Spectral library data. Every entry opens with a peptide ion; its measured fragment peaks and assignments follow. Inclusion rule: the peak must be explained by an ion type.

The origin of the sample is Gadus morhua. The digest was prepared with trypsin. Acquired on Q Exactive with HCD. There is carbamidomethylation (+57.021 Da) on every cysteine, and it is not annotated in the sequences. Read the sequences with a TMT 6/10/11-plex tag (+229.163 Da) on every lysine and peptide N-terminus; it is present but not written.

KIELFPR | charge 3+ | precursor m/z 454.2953
> 112.087 153 [immonium R-NH3]
> 120.081 595 [immonium F]
> 158.092 147 [y(1)-NH3]
> 175.119 438 [y(1)]
> 230.170 903 [tag ion]
> 255.145 507 [y(2)-NH3]
> 272.171 192 [y(2)]
> 294.217 173 [b(1)^2+]
> 415.281 999 [b(3)^2+]
> 419.240 95 [y(3)]
> 471.823 557 [b(4)^2+]
> 532.324 331 [y(4)]
> 545.357 318 [b(5)^2+]
> 661.367 151 [y(5)]
> 774.451 209 [y(6)]
Certainty: very high

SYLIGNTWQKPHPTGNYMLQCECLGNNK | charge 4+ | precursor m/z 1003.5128
> 230.170 548 [tag ion]
> 376.276 400 [y(1)]
> 480.266 180 [b(2)]
> 490.318 685 [y(2)]
> 593.350 188 [b(3)]
> 604.362 278 [y(3)]
> 644.357 176 [y(4)-NH3]
> 661.383 999 [y(4)]
> 751.744 250 [b(16)^3+]
> 774.467 279 [y(5)]
> 806.097 265 [b(17)^3+]
> 825.474 674 [b(10)^2+]
> 849.780 315 [b(18)^3+]
> 934.498 331 [y(6)]
> 942.530 485 [b(12)^2+]
> 1063.539 242 [y(7)]
> 1223.565 205 [y(8)]
> 1274.159 206 [b(18)^2+]
Certainty: very high

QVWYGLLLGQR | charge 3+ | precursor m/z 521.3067
> 136.076 770 [immonium Y]
> 158.092 107 [y(1)-NH3]
> 159.092 571 [immonium W]
> 175.119 337 [y(1)]
> 186.087 135 [int(GQ)]
> 230.170 553 [tag ion]
> 330.233 133 [a(1)]
> 343.172 136 [y(3)-NH3]
> 358.228 668 [b(1)]
> 360.198 614 [y(3)]
> 429.302 175 [a(2)]
> 457.297 999 [b(2)]
> 473.283 762 [y(4)]
> 586.367 534 [y(5)]
> 615.382 144 [a(3)]
> 643.376 600 [b(3)]
> 699.451 111 [y(6)]
> 756.472 444 [y(7)]
> 806.439 192 [b(4)]
> 863.461 713 [b(5)]
> 919.536 147 [y(8)]
> 976.545 198 [b(6)]
Certainty: very high

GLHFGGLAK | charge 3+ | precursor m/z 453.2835
> 110.072 938 [immonium H]
> 120.081 867 [immonium F]
> 205.097 68 [int(FG)]
> 230.170 427 [tag ion]
> 262.118 96 [int(FGG)]
> 269.171 330 [b(3)^2+]
> 287.191 225 [b(1)]
> 342.705 38 [b(4)^2+]
> 371.215 135 [b(5)^2+]
> 372.280 327 [a(2)]
> 376.275 387 [y(1)]
> 399.726 186 [b(6)^2+]
> 400.275 999 [b(2)]
> 447.312 559 [y(2)]
> 509.339 281 [a(3)]
> 537.334 616 [b(3)]
> 560.396 107 [y(3)]
> 617.418 190 [y(4)]
> 674.439 445 [y(5)]
> 798.445 46 [b(6)]
> 821.508 78 [y(6)]
Certainty: very high

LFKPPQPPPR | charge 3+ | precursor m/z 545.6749
> 175.119 196 [y(1)]
> 230.170 999 [tag ion]
> 315.259 128 [a(1)]
> 343.253 240 [b(1)]
> 352.197 152 [y(3)-NH3]
> 424.293 591 [b(3)^2+]
> 449.250 173 [y(4)-NH3]
> 466.276 369 [y(4)]
> 472.820 97 [b(4)^2+]
> 490.322 126 [b(2)]
> 573.352 94 [y(8)^2+]
> 585.375 686 [b(6)^2+]
> 646.885 104 [y(9)^2+]
> 691.388 154 [y(6)]
> 788.440 549 [y(7)]
Certainty: very high

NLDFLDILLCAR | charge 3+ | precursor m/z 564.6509
> 120.081 473 [immonium F]
> 175.119 175 [y(1)]
> 201.124 129 [int(LD-CO)]
> 229.119 141 [int(LD)]
> 230.171 246 [tag ion]
> 344.214 131 [b(1)]
> 389.161 96 [y(3)-NH3]
> 406.187 227 [y(3)]
> 457.298 108 [b(2)]
> 519.272 520 [y(4)]
> 572.325 999 [b(3)]
> 632.357 425 [y(5)]
> 691.399 107 [a(4)]
> 719.394 486 [b(4)]
> 745.441 149 [y(6)]
> 832.478 69 [b(5)]
> 860.468 249 [y(7)]
> 947.506 695 [b(6)]
Certainty: very high